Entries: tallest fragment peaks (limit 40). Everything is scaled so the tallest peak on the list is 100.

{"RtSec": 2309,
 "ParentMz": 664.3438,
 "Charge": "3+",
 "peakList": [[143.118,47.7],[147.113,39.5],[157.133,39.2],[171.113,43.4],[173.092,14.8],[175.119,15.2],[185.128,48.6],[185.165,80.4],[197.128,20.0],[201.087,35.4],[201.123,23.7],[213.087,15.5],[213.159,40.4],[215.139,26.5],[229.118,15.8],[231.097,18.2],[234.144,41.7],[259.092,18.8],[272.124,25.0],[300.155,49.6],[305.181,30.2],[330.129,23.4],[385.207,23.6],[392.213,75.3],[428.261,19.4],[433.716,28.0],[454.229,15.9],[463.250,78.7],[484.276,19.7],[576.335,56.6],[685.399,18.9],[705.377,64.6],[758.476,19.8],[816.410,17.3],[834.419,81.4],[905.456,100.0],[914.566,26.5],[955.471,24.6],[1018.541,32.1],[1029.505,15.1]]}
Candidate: IVDGVTETSALAEEIASASK (confident)
Chemical formula: C84H143N21O34
Monoisotopic mass: 1990.0106 Da
Precursor mass error: -0.5 ppm
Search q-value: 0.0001
Protein: Methyl-accepting chemotaxis sensory transducer with Cache sensor (Cthe_3030, A3DJU7)
Position in protein: 697-716
Species: Acetivibrio thermocellus
Observed mass: 1990.010 Da
Order not fixed by the main ion series: I1-V2, D3-G4, T6-A10
Assigned peaks: [(147.113, "y1"), (157.133, "internal AL-CO"), (173.092, "internal AE-CO"), (185.128, "internal AL"), (185.165, "a2"), (201.087, "internal AE"), (201.123, "internal VT"), (213.087, "internal TE-H2O"), (213.159, "b2"), (231.097, "internal TE"), (234.144, "y2"), (259.092, "internal EE"), (272.124, "internal VDG"), (305.181, "y3"), (330.129, "internal AEE"), (385.207, "b4"), (392.213, "y4"), (463.250, "y5"), (484.276, "b5"), (576.335, "y6"), (705.377, "y7"), (816.410, "y8-H2O"), (834.419, "y8"), (905.456, "y9"), (955.471, "b10-H2O"), (1018.541, "y10")]

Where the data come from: Recorded for this sample: organism: SEM1b microbial consortium (Ruminiclostridium thermocellum, Coprothermobacter proteolyticus, Methanothermobacter thermautotrophicus and others); material: cells from culture; medium: spruce cellulose medium; time: 18 h. Proteins were digested with trypsin. The measurements used Q Exactive as the mass spectrometer and HCD for fragmentation.